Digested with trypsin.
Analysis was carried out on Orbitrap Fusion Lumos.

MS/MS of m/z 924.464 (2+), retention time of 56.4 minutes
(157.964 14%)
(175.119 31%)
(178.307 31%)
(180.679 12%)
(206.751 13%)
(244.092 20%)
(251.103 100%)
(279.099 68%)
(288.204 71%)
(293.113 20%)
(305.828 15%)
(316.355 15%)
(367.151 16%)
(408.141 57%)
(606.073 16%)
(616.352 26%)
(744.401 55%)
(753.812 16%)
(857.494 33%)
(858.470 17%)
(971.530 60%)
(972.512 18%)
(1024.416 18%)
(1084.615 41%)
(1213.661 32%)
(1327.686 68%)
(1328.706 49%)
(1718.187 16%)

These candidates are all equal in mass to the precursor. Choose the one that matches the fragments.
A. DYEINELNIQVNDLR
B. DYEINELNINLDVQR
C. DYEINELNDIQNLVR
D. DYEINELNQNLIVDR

Candidate A, DYEINELNIQVNDLR. Matched b and y ion counts: 11 for A, 9 for B, 8 for C and 8 for D.

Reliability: 99%
Fragment matches: 175.119 y1, 244.092 internal NE, 251.103 a2, 279.099 b2, 288.204 y2, 293.113 internal YE, 408.141 b3, 616.352 y5, 744.401 y6, 857.494 y7, 971.530 y8, 1084.615 y9, 1213.661 y10, 1327.686 y11